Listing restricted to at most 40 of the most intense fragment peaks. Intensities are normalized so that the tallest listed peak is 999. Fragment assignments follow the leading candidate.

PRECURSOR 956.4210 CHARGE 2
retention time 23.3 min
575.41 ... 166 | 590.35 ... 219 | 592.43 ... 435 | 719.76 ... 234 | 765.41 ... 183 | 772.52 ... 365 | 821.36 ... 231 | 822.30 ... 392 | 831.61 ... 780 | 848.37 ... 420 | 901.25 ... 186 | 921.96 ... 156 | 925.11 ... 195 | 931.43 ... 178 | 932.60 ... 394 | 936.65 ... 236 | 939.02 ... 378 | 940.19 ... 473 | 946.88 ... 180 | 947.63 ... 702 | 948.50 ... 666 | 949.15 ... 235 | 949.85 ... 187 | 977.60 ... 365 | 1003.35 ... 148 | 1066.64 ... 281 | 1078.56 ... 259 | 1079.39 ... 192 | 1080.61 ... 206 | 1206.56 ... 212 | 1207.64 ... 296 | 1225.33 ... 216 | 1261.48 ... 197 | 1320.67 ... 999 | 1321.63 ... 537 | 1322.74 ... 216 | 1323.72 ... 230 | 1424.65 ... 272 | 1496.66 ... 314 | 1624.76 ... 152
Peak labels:
m/z 590.35: y5
m/z 848.37: y7 +EE
m/z 977.60: y8 +E
m/z 1078.56: y9 +T
m/z 1206.56: y10 +Q
m/z 1320.67: y11 +N
m/z 831.61: y14(2+) +NNL
m/z 592.43: b5
m/z 575.41: b5-NH3
m/z 947.63: prec-H2O(2+)
m/z 1079.39: y9 iso1
m/z 1321.63: y11 iso1
ID: SYNNLNQTEEETAENR - near certain, 99%
Mods: none | Molecular formula: C76H118N24O34 | Explained intensity: 42% | Bonds covered: 7 of 15 | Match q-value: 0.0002 | Organism: Eubacterium limosum | Observed mass: 1910.827 Da

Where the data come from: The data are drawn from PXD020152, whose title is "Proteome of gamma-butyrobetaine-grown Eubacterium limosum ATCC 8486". Sample species: Eubacterium limosum. Cells lysed (RIPA, urea/thiourea), TCA precipitated, reduced, alkylated, trypsin digested; online 2D LC (high-pH C18 in 8 fractions, then low-pH C18) on Orbitrap Fusion, data-dependent MS/MS. Sample details: strain: ATCC 8486; genome: CP019962.1; material: cells; treatment: gamma-butyrobetaine as growth substrate; dose: 50 mM; medium: defined anaerobic low salt medium. The digestion used trypsin. The spectra were recorded on Orbitrap Fusion. The fragment scans are low resolution (about ±0.5 m/z).